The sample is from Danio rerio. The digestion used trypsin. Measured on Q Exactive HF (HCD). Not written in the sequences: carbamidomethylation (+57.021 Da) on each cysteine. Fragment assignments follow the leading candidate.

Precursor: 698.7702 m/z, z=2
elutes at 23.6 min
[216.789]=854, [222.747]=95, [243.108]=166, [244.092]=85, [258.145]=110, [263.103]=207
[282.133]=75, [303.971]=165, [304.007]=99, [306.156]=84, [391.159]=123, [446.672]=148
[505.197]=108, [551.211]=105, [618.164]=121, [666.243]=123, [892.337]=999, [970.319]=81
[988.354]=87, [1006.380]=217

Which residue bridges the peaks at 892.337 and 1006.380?
Peak-to-peak difference 114.043; matches asparagine (N), residue mass 114.043.

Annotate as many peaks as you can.
551.211 -> y4; 666.243 -> y5 +D; 892.337 -> y7 +PE; 446.672 -> y7^2+; 1006.380 -> y8 +N; 263.103 -> b2 +FD; 391.159 -> b3 +Q; 505.197 -> b4 +N; 258.145 -> y2-18; 988.354 -> b8-18; 243.108 -> internal QN; 244.092 -> internal DQ

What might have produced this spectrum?
1) FDQNPEDCDQ(+0.98)K (highly likely)